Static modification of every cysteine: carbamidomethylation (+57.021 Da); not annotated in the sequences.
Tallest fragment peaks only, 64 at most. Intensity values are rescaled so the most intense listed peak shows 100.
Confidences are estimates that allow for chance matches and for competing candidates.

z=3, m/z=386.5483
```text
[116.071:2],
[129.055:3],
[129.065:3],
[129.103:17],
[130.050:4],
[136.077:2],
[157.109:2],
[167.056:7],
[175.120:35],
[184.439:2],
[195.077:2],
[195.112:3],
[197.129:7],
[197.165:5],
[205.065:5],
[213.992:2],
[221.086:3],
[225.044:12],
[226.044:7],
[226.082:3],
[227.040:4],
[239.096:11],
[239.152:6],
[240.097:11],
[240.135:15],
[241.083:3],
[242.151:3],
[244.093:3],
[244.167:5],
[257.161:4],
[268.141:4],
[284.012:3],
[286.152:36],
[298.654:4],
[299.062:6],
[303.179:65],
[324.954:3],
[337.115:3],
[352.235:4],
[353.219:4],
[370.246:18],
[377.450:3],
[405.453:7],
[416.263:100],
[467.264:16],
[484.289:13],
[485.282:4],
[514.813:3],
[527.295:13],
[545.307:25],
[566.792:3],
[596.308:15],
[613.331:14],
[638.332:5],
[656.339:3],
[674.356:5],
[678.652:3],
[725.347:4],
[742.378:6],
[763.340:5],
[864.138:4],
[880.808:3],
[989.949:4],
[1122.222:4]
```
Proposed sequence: KQLNEELQR (prob. 99%)
Error: +2.6 ppm | Share of listed intensity explained: 69% | Backbone bonds with an ion: 7 of 8 | Protein's organism: Homo sapiens | Precursor neutral mass: 1156.623 Da | Residues whose order the peaks leave open: K1-Q2
Fragment matches: y1-H2O = 157.11 | y1 = 175.12 | internal NE-H2O = 226.08 | b2-H2O = 239.15 | b2-NH3 = 240.14 | internal QL = 242.15 | internal NE = 244.09 | b2 = 257.16 | y2-NH3 = 286.15 | b5-NH3 2+ = 298.65 | y2 = 303.18 | b3-H2O = 352.24 | b3-NH3 = 353.22 | b3 = 370.25 | y3 = 416.26 | b4-NH3 = 467.26 | b4 = 484.29 | y4-H2O = 527.30 | y4 = 545.31 | b5-NH3 = 596.31 | b5 = 613.33 | y5-H2O = 656.34 | y5 = 674.36 | b6-NH3 = 725.35 | b6 = 742.38

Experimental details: The biological source of the sample is Homo sapiens. Protease for the digest: trypsin. Fragmentation = HCD.